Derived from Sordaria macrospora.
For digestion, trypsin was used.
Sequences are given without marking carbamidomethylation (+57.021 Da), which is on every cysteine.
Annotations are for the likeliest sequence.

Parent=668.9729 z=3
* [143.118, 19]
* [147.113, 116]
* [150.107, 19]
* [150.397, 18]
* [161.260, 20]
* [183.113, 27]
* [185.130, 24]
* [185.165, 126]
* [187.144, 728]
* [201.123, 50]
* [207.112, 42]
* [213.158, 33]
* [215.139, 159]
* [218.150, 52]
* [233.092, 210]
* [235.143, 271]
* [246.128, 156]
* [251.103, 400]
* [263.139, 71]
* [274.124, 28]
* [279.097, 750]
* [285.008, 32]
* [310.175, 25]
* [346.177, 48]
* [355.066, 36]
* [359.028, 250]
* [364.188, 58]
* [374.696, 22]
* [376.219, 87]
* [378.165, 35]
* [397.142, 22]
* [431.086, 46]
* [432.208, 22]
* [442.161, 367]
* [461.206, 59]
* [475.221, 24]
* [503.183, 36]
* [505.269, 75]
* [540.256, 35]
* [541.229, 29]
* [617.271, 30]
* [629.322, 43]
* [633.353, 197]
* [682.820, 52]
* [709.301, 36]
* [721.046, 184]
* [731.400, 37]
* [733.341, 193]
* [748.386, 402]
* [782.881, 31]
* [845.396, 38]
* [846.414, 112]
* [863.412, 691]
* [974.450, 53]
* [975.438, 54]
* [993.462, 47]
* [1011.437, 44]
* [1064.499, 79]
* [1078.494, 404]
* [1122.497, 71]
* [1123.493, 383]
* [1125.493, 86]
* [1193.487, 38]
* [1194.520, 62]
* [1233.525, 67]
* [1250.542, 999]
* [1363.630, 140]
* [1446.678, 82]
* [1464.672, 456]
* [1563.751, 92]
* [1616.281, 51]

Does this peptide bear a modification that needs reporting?
Yes. The peptide carries the following: deamidation on N11.

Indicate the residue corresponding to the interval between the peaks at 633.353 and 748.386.
The interval measures 115.033 and matches aspartate (D), residue mass 115.027.

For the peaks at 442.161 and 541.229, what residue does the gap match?
It works out to 99.068, which fits valine (V) (residue mass 99.068).

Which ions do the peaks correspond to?
147.113 y1, 187.144 int. TL-CO, 201.123 y2-NH3, 215.139 int. TL, 218.150 y2, 235.143 int. YV-CO, 251.103 a2, 263.139 int. YV, 279.097 b2, 346.177 int. YVT-H2O, 364.188 int. YVT, 374.696 y7++, 376.219 y4, 378.165 int. DYV, 432.208 y8++, 442.161 b3, 541.229 b4, 617.271 y12-NH3++, 633.353 y6, 748.386 y7, 845.396 y8-H2O, 863.412 y8, 974.450 y9-NH3, 1078.494 y10, 1233.525 y12-NH3, 1250.542 y12, 1363.630 y13, 1446.678 y14-H2O, 1464.672 y14, 1563.751 y15

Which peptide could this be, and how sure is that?
* YDYVTLGDSQN[Deamidated]DKEGTAK (99%)

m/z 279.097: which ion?
m/z 279.097 represents b2, namely the first 2 residues (YD), charge 1+.

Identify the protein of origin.
ferroxidase (SMACR_08169, A0A8S8ZNX5), residues 152 to 169.